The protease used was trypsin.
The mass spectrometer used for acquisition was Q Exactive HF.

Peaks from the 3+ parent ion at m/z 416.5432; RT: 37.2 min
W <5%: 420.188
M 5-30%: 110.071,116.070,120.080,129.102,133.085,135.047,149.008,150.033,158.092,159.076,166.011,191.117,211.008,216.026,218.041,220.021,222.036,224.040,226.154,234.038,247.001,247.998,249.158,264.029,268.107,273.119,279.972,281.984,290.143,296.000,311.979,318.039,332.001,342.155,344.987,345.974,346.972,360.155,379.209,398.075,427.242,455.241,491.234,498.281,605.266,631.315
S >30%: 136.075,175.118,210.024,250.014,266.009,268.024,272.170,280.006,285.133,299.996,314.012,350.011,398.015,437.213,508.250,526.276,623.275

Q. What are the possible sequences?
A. FHGLAVDAFDR, probability 99%

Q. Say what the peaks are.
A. y1 +R at 175.118, y2 +D at 290.143, y3 +F at 437.213, y4 +A at 508.250, y5 +D at 623.275, b2 +FH at 285.133, b3 +G at 342.155, b4 +L at 455.241, b5 +A at 526.276, y1-NH3 at 158.092, y2-NH3 at 273.119, y3-NH3 at 420.188, y5-H2O at 605.266, a4 at 427.242, a5 at 498.281, internal HGLA at 379.209, Imm-H at 110.071, Imm-F at 120.080

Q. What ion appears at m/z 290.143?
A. The ion at m/z 290.143 is y2, corresponding to the last 2 residues (DR), charge 1+.

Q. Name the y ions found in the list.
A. y1, y2, y3, y4 and y5.